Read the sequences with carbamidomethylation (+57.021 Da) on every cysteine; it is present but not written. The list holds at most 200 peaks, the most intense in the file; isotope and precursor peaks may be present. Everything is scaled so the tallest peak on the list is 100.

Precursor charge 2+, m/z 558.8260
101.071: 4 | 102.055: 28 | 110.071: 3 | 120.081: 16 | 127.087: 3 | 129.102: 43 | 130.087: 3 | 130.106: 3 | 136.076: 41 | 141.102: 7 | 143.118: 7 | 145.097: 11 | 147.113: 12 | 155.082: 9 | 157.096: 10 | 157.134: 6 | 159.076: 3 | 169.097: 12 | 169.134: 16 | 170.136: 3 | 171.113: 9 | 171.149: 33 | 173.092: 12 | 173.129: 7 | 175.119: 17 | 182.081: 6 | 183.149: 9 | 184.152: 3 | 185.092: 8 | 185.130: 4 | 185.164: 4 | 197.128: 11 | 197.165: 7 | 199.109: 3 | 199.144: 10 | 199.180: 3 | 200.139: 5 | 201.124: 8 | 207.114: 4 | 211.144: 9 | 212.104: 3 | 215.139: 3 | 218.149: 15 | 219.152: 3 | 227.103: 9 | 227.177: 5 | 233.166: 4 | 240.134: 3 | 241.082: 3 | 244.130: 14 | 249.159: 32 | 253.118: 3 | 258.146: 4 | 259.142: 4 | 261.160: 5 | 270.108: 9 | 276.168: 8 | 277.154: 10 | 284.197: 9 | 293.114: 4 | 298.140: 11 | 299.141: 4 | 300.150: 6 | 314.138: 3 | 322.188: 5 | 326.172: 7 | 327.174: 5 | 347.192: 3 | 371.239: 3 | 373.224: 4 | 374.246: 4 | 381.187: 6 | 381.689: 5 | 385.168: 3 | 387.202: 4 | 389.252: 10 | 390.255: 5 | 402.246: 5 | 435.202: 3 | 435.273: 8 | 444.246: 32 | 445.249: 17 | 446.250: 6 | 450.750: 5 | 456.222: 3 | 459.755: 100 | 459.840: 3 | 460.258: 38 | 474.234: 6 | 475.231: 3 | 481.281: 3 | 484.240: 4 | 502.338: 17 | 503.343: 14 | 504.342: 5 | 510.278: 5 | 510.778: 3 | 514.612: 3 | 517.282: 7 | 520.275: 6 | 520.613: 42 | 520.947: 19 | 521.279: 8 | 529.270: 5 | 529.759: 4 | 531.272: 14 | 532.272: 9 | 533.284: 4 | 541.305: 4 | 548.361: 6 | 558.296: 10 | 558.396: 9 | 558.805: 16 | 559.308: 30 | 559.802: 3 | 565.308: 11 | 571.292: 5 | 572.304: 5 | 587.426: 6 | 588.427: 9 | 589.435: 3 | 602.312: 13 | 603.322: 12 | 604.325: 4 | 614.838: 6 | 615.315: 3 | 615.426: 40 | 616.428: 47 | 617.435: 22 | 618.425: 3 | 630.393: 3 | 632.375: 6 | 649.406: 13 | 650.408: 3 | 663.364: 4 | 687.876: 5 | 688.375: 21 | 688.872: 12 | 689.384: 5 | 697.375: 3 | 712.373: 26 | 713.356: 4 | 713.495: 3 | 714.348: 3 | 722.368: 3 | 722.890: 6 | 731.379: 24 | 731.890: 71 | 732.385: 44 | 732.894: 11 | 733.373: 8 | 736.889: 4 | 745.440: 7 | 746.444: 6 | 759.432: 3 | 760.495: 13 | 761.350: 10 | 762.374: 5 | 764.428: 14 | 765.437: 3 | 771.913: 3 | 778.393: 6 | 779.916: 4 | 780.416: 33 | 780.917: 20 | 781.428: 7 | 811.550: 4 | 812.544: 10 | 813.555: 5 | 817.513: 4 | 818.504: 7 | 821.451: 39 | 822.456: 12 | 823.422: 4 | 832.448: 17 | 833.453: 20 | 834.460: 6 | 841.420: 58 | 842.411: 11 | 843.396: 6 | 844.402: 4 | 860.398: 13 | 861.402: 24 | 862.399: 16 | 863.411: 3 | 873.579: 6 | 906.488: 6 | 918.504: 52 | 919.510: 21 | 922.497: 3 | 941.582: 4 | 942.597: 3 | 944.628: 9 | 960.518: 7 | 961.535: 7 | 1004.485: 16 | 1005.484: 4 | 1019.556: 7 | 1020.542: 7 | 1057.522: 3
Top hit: VVPGDTLIFR
Reliability: weak
Other possibilities: VVPGDTLLFR, very weak; VVPGDTIIFR, very weak
These differ only by I and L, which have the same mass.
Fragment annotation (best match): [(120.081, "imm F"), (171.149, "a2"), (175.119, "y1"), (199.144, "b2"), (270.108, "internal-PGD"), (322.188, "y2"), (374.246, "internal-LIF"), (435.273, "y3"), (450.750, "y8-H2O²⁺"), (459.755, "y8²⁺"), (460.258, "y8²⁺ 13C"), (484.240, "internal-PGDTL"), (548.361, "y4"), (632.375, "y5-NH3"), (649.406, "y5"), (650.408, "y5 13C"), (764.428, "y6"), (765.437, "y6 13C"), (821.451, "y7"), (822.456, "y7 13C"), (918.504, "y8"), (919.510, "y8 13C")]
Likely interfering peptide: KFLLLPVEEASPEAK, charge 3, m/z 557.65; its peaks: y1 147.113, y2 218.149, y3 347.192, b3 389.252, y4 444.246, b4 502.338, y6 602.312, b5 615.426, y8 860.398

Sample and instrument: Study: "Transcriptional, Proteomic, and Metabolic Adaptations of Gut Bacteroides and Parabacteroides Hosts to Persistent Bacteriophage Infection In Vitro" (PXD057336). Proteolysis: trypsin. Instrument and fragmentation method: Orbitrap Exploris 480, HCD.